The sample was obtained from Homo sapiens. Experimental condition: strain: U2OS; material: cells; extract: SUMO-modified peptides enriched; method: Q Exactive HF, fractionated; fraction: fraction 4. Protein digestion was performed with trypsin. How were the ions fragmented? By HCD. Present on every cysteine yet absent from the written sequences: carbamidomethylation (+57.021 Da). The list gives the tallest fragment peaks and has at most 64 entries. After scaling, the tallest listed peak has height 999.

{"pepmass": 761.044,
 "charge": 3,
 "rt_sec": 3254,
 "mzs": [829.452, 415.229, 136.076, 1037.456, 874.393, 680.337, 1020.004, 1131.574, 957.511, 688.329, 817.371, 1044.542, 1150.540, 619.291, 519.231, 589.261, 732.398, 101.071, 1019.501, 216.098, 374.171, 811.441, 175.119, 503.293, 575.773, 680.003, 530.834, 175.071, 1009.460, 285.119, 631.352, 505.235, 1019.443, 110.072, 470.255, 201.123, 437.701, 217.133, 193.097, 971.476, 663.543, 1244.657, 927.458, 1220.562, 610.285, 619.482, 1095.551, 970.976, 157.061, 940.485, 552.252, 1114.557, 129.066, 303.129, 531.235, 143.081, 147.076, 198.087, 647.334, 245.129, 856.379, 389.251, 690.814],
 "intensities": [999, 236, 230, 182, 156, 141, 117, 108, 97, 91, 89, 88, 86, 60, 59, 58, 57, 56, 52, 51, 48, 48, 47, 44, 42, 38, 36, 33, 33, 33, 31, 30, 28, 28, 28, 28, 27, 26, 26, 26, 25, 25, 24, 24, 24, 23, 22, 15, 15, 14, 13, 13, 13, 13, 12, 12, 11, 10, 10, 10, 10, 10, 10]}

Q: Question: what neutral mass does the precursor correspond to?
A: The neutral mass is 2280.110 Da, from (m/z − 1.00728) × 3.

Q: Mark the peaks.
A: 175.119 y1 | 389.251 y3 | 503.293 y4 | 631.352 y5 | 732.398 y6 | 829.452 y7 | 415.229 y7^2 | 957.511 y8 | 1044.542 y9 | 1131.574 y10 | 1244.657 y11 | 245.129 b2 | 374.171 b3 | 589.261 b5 | 688.329 b6 | 817.371 b7 | 874.393 b8 | 1037.456 b9 | 1150.540 b10 | 811.441 y7-18 | 940.485 y8-17 | 470.255 y8-18^2 | 1114.557 y10-17 | 856.379 b8-18 | 1019.443 b9-18 | 217.133 a2 | 1009.460 a9 | 147.076 SS-28 internal | 157.061 SS-18 internal | 175.071 SS internal | 198.087 SQ-18 internal | 201.123 LS internal | 216.098 SQ internal | 285.119 SSQ-18 internal | 303.129 SSQ internal | 101.071 Q immonium | 136.076 Y immonium

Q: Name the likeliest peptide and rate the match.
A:
1. PFESQVEGYLSSQPTQNTIR (0.99)

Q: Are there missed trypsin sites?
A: No missed cleavages.

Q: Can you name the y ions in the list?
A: y1, y3, y4, y5, y6, y7, y8, y9, y10 and y11.

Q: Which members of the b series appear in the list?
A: b2, b3, b5, b6, b7, b8, b9 and b10.

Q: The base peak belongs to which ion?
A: The ion y7 gives the peak at m/z 829.452; it corresponds to the last 7 residues (PTQNTIR), charge 1+.